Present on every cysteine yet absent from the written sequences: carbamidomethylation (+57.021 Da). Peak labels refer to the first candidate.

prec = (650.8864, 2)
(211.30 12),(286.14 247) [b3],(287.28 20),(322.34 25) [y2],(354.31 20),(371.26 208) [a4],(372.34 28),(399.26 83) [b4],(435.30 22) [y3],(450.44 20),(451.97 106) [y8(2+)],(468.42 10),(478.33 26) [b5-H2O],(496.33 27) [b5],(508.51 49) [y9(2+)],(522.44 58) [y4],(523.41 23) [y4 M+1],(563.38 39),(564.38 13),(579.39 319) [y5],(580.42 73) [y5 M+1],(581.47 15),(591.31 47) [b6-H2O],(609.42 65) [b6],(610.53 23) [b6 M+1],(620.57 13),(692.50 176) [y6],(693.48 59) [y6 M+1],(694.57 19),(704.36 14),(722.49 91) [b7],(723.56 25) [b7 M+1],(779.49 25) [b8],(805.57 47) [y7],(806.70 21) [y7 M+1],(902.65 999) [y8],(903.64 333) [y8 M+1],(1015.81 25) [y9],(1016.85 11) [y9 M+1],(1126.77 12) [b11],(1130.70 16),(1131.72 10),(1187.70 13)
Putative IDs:
* LGDLPILGSLFR	firm, 99%
Mods: none
Calculated monoisotopic mass: 1299.7551 Da
Termini: one end was not made by the enzyme
Order not fixed by the main ion series: L1-D3

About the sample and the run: Cell envelopes isolated by mechanical breakage and differential centrifugation, Triton X-100 autolysis, ultracentrifugation, CsCl and sucrose gradients; nozzle-enriched fractions or SDS-PAGE bands trypsin-digested; label-free LC-MS/MS on Orbitrap Elite. Sample details: organism: Oscillatoria lutea; material: cell envelope. Enzymatic digestion was performed using trypsin. MS2 spectra: CID, acquired on LTQ Orbitrap Elite. Fragment tolerance: 0.5 m/z.